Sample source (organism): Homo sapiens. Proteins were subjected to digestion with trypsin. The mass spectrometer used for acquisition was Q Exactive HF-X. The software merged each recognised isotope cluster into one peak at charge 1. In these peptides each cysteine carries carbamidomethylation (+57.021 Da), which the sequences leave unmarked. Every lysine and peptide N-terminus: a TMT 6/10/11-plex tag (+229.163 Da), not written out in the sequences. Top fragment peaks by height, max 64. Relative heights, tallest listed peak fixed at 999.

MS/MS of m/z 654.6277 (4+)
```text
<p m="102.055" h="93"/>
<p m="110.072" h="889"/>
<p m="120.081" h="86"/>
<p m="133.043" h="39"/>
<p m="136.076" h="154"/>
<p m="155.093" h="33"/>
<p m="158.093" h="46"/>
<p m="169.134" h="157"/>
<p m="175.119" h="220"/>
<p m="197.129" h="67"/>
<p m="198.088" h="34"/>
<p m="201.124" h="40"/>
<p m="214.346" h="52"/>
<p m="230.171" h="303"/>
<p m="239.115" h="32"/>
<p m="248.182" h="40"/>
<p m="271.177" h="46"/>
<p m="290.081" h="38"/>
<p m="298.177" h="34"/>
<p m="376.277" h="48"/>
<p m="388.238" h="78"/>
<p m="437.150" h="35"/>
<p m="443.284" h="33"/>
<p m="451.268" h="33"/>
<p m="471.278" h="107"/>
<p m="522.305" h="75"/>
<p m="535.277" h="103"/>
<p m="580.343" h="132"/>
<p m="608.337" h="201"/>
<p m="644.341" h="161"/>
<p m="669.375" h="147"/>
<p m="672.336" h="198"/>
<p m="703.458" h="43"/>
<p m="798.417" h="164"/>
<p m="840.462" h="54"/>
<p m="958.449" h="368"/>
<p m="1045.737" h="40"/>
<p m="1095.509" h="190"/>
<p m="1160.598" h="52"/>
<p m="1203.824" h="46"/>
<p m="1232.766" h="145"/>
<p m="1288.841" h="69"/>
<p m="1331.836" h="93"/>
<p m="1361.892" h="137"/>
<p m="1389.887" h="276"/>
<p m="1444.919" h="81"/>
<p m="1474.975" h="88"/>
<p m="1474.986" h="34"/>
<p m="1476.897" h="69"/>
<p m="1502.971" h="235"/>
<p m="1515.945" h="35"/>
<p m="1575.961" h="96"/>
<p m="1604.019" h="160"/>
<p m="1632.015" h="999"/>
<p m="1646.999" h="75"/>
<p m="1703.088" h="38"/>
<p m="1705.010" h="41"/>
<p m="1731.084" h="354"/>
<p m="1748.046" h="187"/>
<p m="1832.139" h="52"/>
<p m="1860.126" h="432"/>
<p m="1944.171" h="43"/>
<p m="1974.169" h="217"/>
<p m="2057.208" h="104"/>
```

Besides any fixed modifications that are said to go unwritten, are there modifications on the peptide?
Yes. Modification(s): oxidation on M3.

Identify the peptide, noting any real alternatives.
ASM(ox)HPVTAMLVGKDLKVD [near certain]

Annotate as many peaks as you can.
y4 703.458
y7 +GKD 1232.766
y8 +V 1331.836
y9 +L 1444.919
y10 +M 1575.961
y11 +A 1646.999
y12 +T 1748.046
y14 +PV 1944.171
b2 +AS 388.238
b3 +M(ox) 535.277
b4 +H 672.336
b3-CH4SO 471.278
b4-CH4SO 608.337
a4 644.341
internal-PVT 298.177
imm(H) 110.072
cleaved tag 230.171

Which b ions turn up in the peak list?
b2, b3 and b4.

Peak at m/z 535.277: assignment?
m/z 535.277 is labelled b3, which refers to the first 3 residues (ASM), charge 1+.

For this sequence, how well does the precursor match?
The calculated m/z is 654.6272, so the error is +0.8 ppm.

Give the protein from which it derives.
Leukotriene A-4 hydrolase (LTA4H, P09960), residues 594 to 611.